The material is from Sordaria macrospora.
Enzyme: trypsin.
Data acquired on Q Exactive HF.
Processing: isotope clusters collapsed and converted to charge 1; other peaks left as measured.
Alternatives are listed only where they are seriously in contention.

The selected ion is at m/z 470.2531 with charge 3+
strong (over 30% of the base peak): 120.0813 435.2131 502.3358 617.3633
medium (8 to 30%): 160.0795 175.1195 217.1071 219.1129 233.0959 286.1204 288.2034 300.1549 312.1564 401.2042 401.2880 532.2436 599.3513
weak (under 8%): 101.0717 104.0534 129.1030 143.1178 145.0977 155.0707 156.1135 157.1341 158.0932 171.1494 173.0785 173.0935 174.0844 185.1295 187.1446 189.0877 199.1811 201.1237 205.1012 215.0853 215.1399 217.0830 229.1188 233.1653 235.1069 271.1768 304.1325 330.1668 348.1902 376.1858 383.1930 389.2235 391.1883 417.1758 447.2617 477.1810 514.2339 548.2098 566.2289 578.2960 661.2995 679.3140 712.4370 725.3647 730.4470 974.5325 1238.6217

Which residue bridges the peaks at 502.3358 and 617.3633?
A gap of 115.0275 fits aspartate (D), residue mass 115.0269.

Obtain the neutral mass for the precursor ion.
1407.737 Da [(m/z − 1.00728) × 3].

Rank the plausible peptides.
MTALDFIDTLIR (99%)

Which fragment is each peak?
| m/z | ion |
|---|---|
| 175.1195 | y1 |
| 288.2034 | y2 |
| 401.2880 | y3 |
| 502.3358 | y4 |
| 617.3633 | y5 |
| 730.4470 | y6 |
| 233.0959 | b2 |
| 304.1325 | b3 |
| 532.2436 | b5 |
| 679.3140 | b6 |
| 158.0932 | y1-17 |
| 271.1768 | y2-17 |
| 599.3513 | y5-18 |
| 712.4370 | y6-18 |
| 974.5325 | y8-18 |
| 215.0853 | b2-18 |
| 286.1204 | b3-18 |
| 514.2339 | b5-18 |
| 661.2995 | b6-18 |
| 205.1012 | a2 |
| 145.0977 | int(TA-28) |
| 157.1341 | int(AL-28) |
| 173.0935 | int(TA) |
| 185.1295 | int(AL) |
| 187.1446 | int(TL-28) |
| 189.0877 | int(DT-28) |
| 201.1237 | int(LD-28) |
| 215.1399 | int(TL) |
| 217.0830 | int(DT) |
| 229.1188 | int(LD) |
| 300.1549 | int(ALD) |
| 312.1564 | int(IDT-18) |
| 330.1668 | int(IDT) |
| 376.1858 | int(LDF) |
| 401.2042 | int(TALD) |
| 104.0534 | immonium M |
| 120.0813 | immonium F |